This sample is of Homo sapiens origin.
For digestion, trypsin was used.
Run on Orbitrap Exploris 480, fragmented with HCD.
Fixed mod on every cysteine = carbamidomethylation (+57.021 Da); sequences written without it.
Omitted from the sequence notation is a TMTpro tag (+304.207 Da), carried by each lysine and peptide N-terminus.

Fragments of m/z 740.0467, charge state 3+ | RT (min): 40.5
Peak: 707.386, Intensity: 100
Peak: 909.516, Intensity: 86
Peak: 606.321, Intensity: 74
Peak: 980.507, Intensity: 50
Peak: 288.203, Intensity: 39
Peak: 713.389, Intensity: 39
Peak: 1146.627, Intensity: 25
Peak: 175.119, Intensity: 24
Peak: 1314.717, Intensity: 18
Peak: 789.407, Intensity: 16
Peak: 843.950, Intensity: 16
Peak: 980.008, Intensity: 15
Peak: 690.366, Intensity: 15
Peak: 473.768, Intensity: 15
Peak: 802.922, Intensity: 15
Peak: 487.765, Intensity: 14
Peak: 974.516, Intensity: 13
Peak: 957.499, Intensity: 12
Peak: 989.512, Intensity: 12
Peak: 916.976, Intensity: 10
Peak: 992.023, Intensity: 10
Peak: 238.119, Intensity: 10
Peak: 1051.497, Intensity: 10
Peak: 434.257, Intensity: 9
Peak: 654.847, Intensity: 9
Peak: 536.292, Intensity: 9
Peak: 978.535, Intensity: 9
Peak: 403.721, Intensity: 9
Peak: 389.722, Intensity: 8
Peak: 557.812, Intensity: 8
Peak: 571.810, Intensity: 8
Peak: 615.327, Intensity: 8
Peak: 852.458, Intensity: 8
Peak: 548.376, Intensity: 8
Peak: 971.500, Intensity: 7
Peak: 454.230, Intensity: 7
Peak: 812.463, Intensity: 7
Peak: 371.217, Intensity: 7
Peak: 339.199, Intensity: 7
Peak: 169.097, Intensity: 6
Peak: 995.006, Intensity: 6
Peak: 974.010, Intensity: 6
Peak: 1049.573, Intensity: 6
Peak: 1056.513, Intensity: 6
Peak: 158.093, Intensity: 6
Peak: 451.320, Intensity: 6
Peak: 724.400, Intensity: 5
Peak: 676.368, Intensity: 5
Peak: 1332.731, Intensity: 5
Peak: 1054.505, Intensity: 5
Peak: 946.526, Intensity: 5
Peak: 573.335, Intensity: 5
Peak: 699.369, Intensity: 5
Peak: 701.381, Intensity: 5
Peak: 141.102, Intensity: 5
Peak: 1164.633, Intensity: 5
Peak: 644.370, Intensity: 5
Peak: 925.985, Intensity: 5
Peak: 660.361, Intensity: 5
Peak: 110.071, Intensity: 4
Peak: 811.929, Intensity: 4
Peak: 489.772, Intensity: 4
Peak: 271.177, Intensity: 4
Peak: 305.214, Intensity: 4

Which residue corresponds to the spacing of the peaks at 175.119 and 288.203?
Between the peaks lies a gap of 113.084, matching leucine or isoleucine (L/I), for which the residue mass is 113.084.

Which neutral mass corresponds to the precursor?
2217.118 Da, which is the difference m/z − 1.00728 multiplied by 3.

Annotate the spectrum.
  175.119 y1 +R
  288.203 y2 +I
  573.335 y5 +GVE
  644.370 y6 +A
  371.217 y7²⁺ +P
  812.463 y8 +A
  909.516 y9 +P
  434.257 b1 +E
  339.199 b3²⁺ +SR
  403.721 b4²⁺ +E
  974.516 b6 +PA
  487.765 b6²⁺
  536.292 b7²⁺ +P
  571.810 b8²⁺ +A
  158.093 y1-NH3
  271.177 y2-NH3
  724.400 y7-NH3
  978.535 y10-H3PO4
  489.772 y10-H3PO4²⁺
  1049.573 y11-H3PO4
  1146.627 y12-H3PO4
  1314.717 y14-H3PO4
  843.950 y17-H3PO4²⁺
  660.361 b3-NH3
  789.407 b4-NH3
  957.499 b6-NH3
  606.321 b9-H3PO4²⁺
  654.847 b10-H3PO4²⁺
  690.366 b11-H3PO4²⁺
  802.922 b14-H3PO4²⁺
  852.458 b15-H3PO4²⁺
  916.976 b16-H3PO4²⁺
  946.526 a6
  707.386 prec-H3PO4³⁺
  141.102 PA-CO internal
  169.097 PA internal
  454.230 PAGVE internal
  305.214 tag ion

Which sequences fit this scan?
ESREPAPAS(+79.97)PAPAGVEIR (0.99)